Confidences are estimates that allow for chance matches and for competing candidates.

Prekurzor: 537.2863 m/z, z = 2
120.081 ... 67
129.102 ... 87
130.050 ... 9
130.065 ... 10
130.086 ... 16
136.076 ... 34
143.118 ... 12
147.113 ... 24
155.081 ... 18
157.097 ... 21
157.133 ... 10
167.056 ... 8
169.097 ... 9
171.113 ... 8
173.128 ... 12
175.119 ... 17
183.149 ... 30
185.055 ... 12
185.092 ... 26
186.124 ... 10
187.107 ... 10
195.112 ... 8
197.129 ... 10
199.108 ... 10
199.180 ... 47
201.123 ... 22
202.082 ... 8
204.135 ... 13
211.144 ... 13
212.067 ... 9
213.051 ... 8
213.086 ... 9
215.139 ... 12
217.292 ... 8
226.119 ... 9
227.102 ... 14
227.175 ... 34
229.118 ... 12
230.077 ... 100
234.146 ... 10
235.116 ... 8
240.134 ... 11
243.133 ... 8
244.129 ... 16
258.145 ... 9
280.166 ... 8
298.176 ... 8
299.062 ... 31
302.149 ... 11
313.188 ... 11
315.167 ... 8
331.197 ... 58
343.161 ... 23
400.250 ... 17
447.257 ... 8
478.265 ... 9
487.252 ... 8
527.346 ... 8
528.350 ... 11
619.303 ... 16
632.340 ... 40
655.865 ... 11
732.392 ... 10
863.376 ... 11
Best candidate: DNLVPGFPSK (prob. 99%)
Modifications: none | Chemical formula: C49H76N12O15 | Calculated mass: 1072.5553 Da | Intensity explained: 42% | Bond coverage: 7 of 9 | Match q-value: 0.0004 | Protein: NmrA family protein (AA0117_g1294, A0A177DZK1) | Peptide ends: one end was not made by the enzyme
Assignments:
120.081 ... 67 (imm(F))
129.102 ... 87 (y1-H2O+)
130.050 ... 9 (?)
130.065 ... 10 (?)
130.086 ... 16 (y1-NH3+)
136.076 ... 34 (?)
143.118 ... 12 (?)
147.113 ... 24 (y1+)
155.081 ... 18 (?)
157.097 ... 21 (?)
157.133 ... 10 (?)
167.056 ... 8 (?)
169.097 ... 9 (?)
171.113 ... 8 (?)
173.128 ... 12 (?)
175.119 ... 17 (?)
183.149 ... 30 (?)
185.055 ... 12 (?)
185.092 ... 26 (?)
186.124 ... 10 (?)
187.107 ... 10 (?)
195.112 ... 8 (?)
197.129 ... 10 (?)
199.108 ... 10 (?)
199.180 ... 47 (?)
201.123 ... 22 (?)
202.082 ... 8 (a2+)
204.135 ... 13 (?)
211.144 ... 13 (?)
212.067 ... 9 (b2-H2O+)
213.051 ... 8 (b2-NH3+)
213.086 ... 9 (?)
215.139 ... 12 (?)
217.292 ... 8 (?)
226.119 ... 9 (?)
227.102 ... 14 (?)
227.175 ... 34 (?)
229.118 ... 12 (?)
230.077 ... 100 (b2+)
234.146 ... 10 (y2+)
235.116 ... 8 (?)
240.134 ... 11 (?)
243.133 ... 8 (?)
244.129 ... 16 (?)
258.145 ... 9 (?)
280.166 ... 8 (?)
298.176 ... 8 (?)
299.062 ... 31 (?)
302.149 ... 11 (internal PGF)
313.188 ... 11 (y3-H2O+)
315.167 ... 8 (a3+)
331.197 ... 58 (y3+)
343.161 ... 23 (b3+)
400.250 ... 17 (?)
447.257 ... 8 (?)
478.265 ... 9 (y4+)
487.252 ... 8 (?)
527.346 ... 8 (?)
528.350 ... 11 (?)
619.303 ... 16 (?)
632.340 ... 40 (y6+)
655.865 ... 11 (?)
732.392 ... 10 (?)
863.376 ... 11 (?)

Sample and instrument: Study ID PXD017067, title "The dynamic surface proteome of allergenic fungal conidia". Experimental condition: organism: Alternaria alternata; material: resting conidia. Digestion of the proteins employed trypsin. Measured on Q Exactive.